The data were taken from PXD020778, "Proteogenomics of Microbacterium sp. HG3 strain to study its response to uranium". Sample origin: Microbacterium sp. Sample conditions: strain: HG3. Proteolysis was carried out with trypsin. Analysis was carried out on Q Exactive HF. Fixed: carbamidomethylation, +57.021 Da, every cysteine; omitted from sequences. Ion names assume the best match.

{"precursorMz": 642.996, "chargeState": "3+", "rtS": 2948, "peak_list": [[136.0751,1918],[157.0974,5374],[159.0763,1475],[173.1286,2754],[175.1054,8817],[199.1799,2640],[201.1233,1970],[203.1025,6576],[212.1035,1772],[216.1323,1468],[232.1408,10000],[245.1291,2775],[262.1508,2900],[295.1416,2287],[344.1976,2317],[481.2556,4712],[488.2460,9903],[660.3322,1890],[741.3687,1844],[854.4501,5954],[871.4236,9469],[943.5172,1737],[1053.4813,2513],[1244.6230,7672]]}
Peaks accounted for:
- y2, 262.1508
- y4, 488.2460
- y6, 660.3322
- y8, 871.4236
- y11, 1244.6230
- b2, 203.1025
- a2, 175.1054
- int(PN), 212.1035
- int(PF), 245.1291
- int(PFV), 344.1976
- int(PFVH), 481.2556
- int(PFVHPY), 741.3687
- immonium Y, 136.0751
Match: TTPFVHPYIPNTAPESR (probable)
PTMs: none
Elemental formula: C88H131N23O26
Calculated mass: 1925.9636 Da
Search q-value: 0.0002